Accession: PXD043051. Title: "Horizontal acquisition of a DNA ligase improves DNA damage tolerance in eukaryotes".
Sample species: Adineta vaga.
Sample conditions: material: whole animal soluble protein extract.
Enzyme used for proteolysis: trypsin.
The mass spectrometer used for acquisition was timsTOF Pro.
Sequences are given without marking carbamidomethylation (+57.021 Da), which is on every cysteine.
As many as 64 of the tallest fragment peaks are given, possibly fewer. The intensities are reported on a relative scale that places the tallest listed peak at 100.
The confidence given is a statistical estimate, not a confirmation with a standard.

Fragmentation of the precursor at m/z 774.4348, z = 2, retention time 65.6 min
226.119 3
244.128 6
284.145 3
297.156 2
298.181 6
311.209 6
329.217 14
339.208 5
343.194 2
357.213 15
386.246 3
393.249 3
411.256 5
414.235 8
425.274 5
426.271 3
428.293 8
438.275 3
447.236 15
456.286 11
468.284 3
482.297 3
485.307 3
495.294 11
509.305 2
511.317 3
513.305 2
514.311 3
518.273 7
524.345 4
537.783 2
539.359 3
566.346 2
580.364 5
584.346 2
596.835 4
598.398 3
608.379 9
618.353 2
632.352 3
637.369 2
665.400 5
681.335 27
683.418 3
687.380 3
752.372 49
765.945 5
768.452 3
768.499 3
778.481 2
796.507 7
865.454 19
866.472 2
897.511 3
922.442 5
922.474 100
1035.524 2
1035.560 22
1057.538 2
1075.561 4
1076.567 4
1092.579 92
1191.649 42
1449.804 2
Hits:
  VGSIVGLGLAYAGTNR | 99%
PTMs: none | Explained intensity: 80% | Bonds covered: 10 of 15 | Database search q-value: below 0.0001 | Observed mass: 1546.855 Da
Peak labels:
226.119  b3-H2O
244.128  b3
329.217  a4
339.208  b4-H2O
357.213  b4
438.275  b5-H2O
447.236  y4
456.286  b5
485.307  a6
495.294  b6-H2O
513.305  b6
518.273  y5
537.783  y11-H2O++
608.379  b7-H2O
665.400  b8-H2O
681.335  y6
683.418  b8
687.380  y14-H2O++
752.372  y7
768.499  a9
778.481  b9-H2O
796.507  b9
865.454  y8
922.474  y9
1035.560  y10
1075.561  y11-NH3
1076.567  y11-NH3 13C
1092.579  y11
1191.649  y12